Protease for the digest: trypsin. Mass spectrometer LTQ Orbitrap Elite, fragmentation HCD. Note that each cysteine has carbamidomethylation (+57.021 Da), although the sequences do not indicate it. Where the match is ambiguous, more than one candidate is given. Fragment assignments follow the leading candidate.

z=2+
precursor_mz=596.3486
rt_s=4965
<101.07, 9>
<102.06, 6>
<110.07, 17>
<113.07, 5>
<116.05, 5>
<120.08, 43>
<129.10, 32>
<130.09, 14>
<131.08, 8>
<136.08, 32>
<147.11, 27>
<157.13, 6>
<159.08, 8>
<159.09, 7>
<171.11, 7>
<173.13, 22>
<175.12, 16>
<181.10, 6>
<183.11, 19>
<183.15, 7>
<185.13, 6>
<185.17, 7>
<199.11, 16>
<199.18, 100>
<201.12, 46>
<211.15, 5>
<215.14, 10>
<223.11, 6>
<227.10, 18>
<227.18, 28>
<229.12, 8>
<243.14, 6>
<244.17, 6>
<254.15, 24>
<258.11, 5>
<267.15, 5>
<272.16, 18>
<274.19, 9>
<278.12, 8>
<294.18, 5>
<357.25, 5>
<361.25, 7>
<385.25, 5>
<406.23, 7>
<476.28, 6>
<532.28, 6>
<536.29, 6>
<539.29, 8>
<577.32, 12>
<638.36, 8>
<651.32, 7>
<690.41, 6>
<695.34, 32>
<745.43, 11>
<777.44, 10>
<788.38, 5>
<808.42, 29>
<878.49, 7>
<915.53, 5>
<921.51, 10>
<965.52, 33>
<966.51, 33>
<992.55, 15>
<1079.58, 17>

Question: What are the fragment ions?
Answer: y1+ +K = 147.11, y3+ +TL = 361.25, y4+ +D = 476.28, y5+ +T = 577.32, y6+ +I = 690.41, y7+ +S = 777.44, y8+ +T = 878.49, y9+ +S = 965.52, b2+ +LL = 227.18, y1-H2O+ = 129.10, y1-NH3+ = 130.09, a2+ = 199.18

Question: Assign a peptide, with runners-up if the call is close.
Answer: LLSTSITDTLK
Estimated confidence: almost certain, 99%

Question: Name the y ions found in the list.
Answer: y1, y3, y4, y5, y6, y7, y8 and y9.

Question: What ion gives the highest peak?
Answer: The signal at m/z 199.18 corresponds to a2+, namely the first 2 residues (LL), charge 1+, minus CO.

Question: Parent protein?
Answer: Glycerol-3-phosphate dehydrogenase [NAD(+)] 2 (GPD2, Q59W33), residues 140 to 150.